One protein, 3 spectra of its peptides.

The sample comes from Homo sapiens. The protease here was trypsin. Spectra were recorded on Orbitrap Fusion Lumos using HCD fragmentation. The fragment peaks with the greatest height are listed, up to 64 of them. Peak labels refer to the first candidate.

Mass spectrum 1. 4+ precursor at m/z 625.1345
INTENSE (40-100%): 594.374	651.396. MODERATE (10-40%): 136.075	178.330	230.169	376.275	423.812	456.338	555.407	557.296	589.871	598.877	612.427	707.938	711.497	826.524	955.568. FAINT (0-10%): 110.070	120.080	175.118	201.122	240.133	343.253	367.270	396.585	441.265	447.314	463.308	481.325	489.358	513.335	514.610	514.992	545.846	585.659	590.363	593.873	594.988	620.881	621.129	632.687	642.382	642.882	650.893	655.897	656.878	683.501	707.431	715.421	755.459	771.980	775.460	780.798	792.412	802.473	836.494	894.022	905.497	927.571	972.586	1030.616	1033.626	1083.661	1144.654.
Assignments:
230.17,whole tag
367.27,y2^2
376.28,y1
396.59,y6^3
423.81,y3^2
481.33,y4^2
545.85,y5^2
589.87,b9-H2O^2
590.36,b9-NH3^2
594.37,y6^2
598.88,b9^2
620.88,prec-NH3^4
621.13,prec-NH3^4+i
642.88,y7-NH3^2
651.40,y7^2
655.90,b10^2
707.94,y8^2
715.42,int. DEK[TMT6plex]L
1083.66,b8
Peptide matches:
1. LLVGVDEK[TMT6plex]LNPEDIK[TMT6plex]K[TMT6plex], probability 0.99

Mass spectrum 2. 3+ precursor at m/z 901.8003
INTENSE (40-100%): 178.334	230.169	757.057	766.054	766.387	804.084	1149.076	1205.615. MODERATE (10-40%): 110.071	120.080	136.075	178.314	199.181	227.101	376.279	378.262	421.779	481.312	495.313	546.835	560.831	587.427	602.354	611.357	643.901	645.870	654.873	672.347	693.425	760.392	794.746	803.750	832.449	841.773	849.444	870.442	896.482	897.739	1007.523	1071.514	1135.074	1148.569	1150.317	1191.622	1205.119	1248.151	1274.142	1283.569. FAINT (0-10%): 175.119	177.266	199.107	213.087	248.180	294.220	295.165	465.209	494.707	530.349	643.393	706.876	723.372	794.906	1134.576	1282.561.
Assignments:
120.08,F immonium
136.08,Y immonium
230.17,whole tag
294.22,b1^2
295.17,y2
378.26,b3^2
421.78,b4^2
495.31,b5^2
560.83,b6^2
587.43,b1
602.35,b7-H2O^2
611.36,b7^2
645.87,b8-H2O^2
654.87,b8^2
1007.52,y8
1148.57,b16^2
1149.08,b16^2+i
1205.12,b17^2
1282.56,y10
1283.57,y10+i
Peptide matches:
1. [TMT6plex]-K[TMT6plex]PASFMTSIC[Carbamidomethyl]DERGQELIY, probability 0.99

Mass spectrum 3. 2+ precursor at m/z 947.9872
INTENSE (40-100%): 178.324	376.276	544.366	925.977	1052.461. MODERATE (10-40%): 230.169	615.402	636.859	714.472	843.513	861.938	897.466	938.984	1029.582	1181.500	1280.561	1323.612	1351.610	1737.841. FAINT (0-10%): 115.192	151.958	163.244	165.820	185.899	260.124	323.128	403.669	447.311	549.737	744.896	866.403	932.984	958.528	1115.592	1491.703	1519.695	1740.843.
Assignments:
230.17,whole tag
260.12,b3
376.28,y1
447.31,y2
544.37,y3
615.40,y4
636.86,y10^2
714.47,y5
744.90,y12^2
843.51,y6
861.94,y14^2
866.40,b8
897.47,y15^2
938.98,prec-H2O^2
958.53,y7
1029.58,y8
1052.46,b10
1181.50,b11
1280.56,b12
1323.61,a13
1351.61,b13
1491.70,a15
1519.70,b15
Peptide matches:
1. TASFSESRADEVAPAK[TMT6plex], probability 0.99

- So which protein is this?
  ATP-citrate synthase (ACLY, P53396).

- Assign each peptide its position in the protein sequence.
  LLVGVDEKLNPEDIKK (152-167), TASFSESRADEVAPAK (453-468), KPASFMTSICDERGQELIY (836-854).

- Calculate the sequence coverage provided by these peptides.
  51 of 1101 residues (5%).